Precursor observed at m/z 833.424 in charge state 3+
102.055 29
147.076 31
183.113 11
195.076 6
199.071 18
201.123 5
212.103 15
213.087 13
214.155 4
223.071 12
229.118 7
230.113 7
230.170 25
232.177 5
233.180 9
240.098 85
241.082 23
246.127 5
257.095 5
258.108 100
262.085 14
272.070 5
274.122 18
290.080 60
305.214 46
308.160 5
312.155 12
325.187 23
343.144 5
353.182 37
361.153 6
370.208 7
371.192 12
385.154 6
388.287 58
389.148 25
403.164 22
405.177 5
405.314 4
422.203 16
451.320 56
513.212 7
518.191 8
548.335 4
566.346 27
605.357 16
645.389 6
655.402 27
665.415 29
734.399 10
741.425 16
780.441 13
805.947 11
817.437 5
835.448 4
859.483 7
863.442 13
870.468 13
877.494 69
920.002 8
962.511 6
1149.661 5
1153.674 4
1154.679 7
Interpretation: EQIC(cam)EVEEGDK(tmtpro)PDVDK(tmtpro) (almost certain, 99%)
Chemical formula: C93[13C]14H174N22[15N]4O39S | Backbone bonds with an ion: 12 of 15 | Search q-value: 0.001 | Measured neutral mass: 2497.250 Da
Peaks accounted for: y1 (451.32), y2 (566.35), y3 (665.42), y4 (780.44), y5 (877.49), y6++ (655.40), y8++ (741.43), y9++ (805.95), y10++ (870.47), y11++ (920.00), b2 (258.11), b3 (371.19), y2-H2O (548.34), y5-H2O (859.48), b2-H2O (240.10), b2-NH3 (241.08), b3-H2O (353.18), b4-H2O (513.21), a1 (102.06), a2 (230.11), internal EV-CO (201.12), internal PD (213.09), internal EV (229.12), internal IC(cam)-CO (246.13), internal C(cam)E-CO (262.09), internal C(cam)E-H2O (272.07), internal IC(cam) (274.12), internal C(cam)E (290.08), internal PDV (312.16), internal IC(cam)E-H2O (385.15), internal C(cam)EV (389.15), internal IC(cam)E (403.16), internal C(cam)EVE (518.19), internal GDK(tmtpro) (605.36), internal DK(tmtpro)P (645.39), internal EGDK(tmtpro) (734.40), whole tag (305.21)

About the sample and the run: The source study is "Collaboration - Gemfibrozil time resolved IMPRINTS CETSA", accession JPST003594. This one is from Homo sapiens. Sample conditions: strain: PC3; fraction: 17. The digest was prepared with trypsin. For these measurements the instrument was Q Exactive and fragmentation was done by HCD.